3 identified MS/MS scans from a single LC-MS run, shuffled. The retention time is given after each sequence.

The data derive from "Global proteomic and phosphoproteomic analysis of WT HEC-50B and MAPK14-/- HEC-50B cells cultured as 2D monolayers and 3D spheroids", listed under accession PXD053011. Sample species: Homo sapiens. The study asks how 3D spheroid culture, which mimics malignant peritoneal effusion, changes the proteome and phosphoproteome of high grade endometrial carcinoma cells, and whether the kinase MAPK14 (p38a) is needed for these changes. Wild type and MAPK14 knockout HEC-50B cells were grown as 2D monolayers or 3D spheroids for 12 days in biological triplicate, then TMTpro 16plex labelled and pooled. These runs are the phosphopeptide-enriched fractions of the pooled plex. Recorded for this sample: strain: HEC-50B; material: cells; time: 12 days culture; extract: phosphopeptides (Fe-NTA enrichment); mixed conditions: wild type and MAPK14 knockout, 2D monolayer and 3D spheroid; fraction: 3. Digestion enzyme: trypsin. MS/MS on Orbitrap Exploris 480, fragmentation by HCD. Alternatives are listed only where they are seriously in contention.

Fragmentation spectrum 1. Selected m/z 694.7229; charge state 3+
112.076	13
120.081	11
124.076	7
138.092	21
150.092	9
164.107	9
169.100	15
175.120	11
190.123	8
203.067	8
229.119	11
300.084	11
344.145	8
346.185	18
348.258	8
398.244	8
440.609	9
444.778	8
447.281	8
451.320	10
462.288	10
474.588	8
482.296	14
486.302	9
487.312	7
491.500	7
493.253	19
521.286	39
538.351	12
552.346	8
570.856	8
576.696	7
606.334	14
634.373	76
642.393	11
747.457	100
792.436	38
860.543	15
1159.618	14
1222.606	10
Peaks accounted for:
175.120,y1+
346.185,y3+
493.253,y4+
606.334,y5+
792.436,y7+
1222.606,y11+
521.286,b2+
634.373,b3+
747.457,b4+
860.543,b5+
1159.618,b8-H2O+
203.067,DS internal
229.119,DL internal
344.145,LDD internal
120.081,imm(F)
Match: [TMTpro]-TDLLLDDSLVSIFGNR (confidence 99%)
tR = 88.0 min

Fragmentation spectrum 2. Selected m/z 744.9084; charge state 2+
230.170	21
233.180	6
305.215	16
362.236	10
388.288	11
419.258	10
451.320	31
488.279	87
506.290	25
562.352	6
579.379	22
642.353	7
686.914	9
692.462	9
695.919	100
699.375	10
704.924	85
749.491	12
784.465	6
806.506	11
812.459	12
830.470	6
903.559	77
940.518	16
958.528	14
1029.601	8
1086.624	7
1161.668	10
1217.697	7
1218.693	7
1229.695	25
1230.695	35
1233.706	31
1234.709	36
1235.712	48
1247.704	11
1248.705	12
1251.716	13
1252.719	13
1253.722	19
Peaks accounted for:
451.320,y1+
579.379,y2+
692.462,y3+
749.491,y4+
806.506,y5+
903.559,y6+
362.236,b1+
419.258,b2+
562.352,y2-NH3+
1029.601,y8-H3PO4+
488.279,b3-H3PO4+
642.353,b5-H3PO4+
699.375,b6-H3PO4+
812.459,b7-H3PO4+
940.518,b8-H3PO4+
695.919,prec-H3PO4++
305.215,whole tag
Match: [TMTpro]-GGS[Phospho]PGGLQK[TMTpro] (confidence 99%)
tR = 37.8 min

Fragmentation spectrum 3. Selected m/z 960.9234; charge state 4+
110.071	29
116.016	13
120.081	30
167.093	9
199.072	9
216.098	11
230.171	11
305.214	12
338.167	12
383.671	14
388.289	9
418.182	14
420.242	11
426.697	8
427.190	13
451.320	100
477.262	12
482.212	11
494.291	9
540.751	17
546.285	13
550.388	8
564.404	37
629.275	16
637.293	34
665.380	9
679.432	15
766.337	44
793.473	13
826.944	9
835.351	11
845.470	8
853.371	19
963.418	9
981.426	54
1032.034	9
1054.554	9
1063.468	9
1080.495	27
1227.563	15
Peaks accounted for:
451.320,y1+
564.404,y2+
679.432,y3+
793.473,y4+
1054.554,y6+
420.242,b1+
477.262,b2+
637.293,b3+
766.337,b4+
853.371,b5+
981.426,b6+
1080.495,b7+
1227.563,b8+
835.351,b5-H2O+
963.418,b6-H2O+
1063.468,b7-NH3+
216.098,SQ internal
110.071,imm(H)
120.081,imm(F)
305.214,whole tag
Match: [TMTpro]-DGC[Carbamidomethyl]ESQVFC[Carbamidomethyl]SC[Carbamidomethyl]SYDATTHFETTC[Carbamidomethyl]NDIK[TMTpro] (confidence 99%)
tR = 58.1 min